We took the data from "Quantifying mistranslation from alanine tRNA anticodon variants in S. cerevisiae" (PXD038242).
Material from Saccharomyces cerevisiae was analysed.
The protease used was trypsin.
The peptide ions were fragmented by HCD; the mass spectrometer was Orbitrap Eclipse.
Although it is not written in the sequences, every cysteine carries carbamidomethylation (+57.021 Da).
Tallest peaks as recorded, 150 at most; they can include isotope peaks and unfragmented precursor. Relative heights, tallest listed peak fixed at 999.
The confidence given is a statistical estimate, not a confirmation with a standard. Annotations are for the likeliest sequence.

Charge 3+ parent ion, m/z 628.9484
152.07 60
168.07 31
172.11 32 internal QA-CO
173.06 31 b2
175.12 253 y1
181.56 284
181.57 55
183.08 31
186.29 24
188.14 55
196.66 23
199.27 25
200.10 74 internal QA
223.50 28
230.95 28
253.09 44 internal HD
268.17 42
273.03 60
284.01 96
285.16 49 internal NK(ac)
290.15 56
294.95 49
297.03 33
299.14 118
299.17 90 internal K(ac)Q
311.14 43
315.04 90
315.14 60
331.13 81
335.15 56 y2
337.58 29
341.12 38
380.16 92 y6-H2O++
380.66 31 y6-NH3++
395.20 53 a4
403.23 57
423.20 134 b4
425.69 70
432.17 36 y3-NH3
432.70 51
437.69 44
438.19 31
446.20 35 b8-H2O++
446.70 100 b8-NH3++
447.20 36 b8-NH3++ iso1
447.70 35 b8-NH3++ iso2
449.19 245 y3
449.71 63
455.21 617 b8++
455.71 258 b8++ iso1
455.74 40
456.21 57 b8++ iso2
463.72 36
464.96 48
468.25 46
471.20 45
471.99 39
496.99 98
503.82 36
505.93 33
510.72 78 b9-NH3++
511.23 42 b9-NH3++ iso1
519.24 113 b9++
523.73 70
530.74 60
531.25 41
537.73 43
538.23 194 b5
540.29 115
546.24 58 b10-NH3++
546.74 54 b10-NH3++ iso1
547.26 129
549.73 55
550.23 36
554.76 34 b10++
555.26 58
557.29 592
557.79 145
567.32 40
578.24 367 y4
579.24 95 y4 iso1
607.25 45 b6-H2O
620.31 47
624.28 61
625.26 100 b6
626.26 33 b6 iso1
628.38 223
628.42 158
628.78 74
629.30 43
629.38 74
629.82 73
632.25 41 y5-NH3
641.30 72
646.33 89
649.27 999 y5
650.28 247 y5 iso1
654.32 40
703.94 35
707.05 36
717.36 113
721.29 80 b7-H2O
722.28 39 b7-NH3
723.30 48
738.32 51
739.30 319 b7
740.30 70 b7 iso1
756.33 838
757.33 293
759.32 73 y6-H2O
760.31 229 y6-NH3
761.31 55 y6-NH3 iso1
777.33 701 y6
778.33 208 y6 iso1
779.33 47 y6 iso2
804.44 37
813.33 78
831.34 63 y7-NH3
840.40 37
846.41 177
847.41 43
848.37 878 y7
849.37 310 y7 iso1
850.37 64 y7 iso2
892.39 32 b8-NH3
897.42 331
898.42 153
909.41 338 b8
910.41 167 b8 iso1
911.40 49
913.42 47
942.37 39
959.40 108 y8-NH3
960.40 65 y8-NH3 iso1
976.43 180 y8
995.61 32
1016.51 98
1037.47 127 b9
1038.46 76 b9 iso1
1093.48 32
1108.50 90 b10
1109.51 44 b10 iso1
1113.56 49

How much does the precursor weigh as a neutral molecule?
(m/z − 1.00728) × 3 = 1883.823 Da.

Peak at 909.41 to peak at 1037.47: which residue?
For a gap of 128.06, the match is glutamine (Q), with residue mass 128.06.

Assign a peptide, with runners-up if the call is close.
- DGLHDSNK(ac)QAQAENCR	0.99

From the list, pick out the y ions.
y1, y2, y3, y4, y5, y6, y7 and y8.

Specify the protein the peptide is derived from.
Protein SSO2 (SSO2, P39926), residues 108 to 123.

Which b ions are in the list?
b2, b4, b5, b6, b7, b8, b9 and b10.

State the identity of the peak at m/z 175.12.
The ion at m/z 175.12 is y1, corresponding to the last residue (R), charge 1+.